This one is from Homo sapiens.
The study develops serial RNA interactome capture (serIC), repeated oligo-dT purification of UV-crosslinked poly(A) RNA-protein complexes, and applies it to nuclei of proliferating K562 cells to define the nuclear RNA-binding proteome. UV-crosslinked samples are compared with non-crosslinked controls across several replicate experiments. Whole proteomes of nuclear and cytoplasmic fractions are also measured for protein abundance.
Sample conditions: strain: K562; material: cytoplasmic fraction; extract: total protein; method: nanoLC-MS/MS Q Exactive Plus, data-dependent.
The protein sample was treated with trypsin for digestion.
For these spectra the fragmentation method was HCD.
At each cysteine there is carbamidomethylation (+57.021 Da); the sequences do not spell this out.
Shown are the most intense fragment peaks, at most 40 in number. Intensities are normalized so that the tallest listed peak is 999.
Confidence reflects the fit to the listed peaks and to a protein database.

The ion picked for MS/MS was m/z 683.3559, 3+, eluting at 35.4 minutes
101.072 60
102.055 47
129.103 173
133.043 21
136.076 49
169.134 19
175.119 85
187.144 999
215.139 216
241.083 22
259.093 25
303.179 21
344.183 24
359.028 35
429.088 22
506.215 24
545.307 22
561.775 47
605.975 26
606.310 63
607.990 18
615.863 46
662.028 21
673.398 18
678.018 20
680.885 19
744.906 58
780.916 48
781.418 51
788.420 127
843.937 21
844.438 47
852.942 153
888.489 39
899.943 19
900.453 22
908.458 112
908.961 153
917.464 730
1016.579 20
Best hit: TIEESEETLKNTKEIQR
Confidence: 99%
Modified residues: none
Calculated monoisotopic mass: 2047.0433 Da
Error: +1.2 ppm
Share of listed intensity explained: 81%
Backbone bonds with an ion: 11 of 16
Protein: Structural maintenance of chromosomes protein 2 (SMC2, O95347)
Residues the ladder does not order: T1-I2, T8-L9, N11-T12, E14-I15
Peak assignments: a2 187.14; y15(2+) 917.46; b2 215.14; y15-NH3(2+) 908.96; y14(2+) 852.94; y13(2+) 788.42; y15-H2O(2+) 908.46; y1 175.12; immonium Q 101.07; y12(2+) 744.91; immonium E 102.06; y14-NH3(2+) 844.44; y10(2+) 615.86; y7 888.49; internal EE 259.09; b3 344.18; internal EE-H2O 241.08; y4 545.31; y14-H2O(2+) 843.94; y2 303.18; y8 1016.58; y5 673.40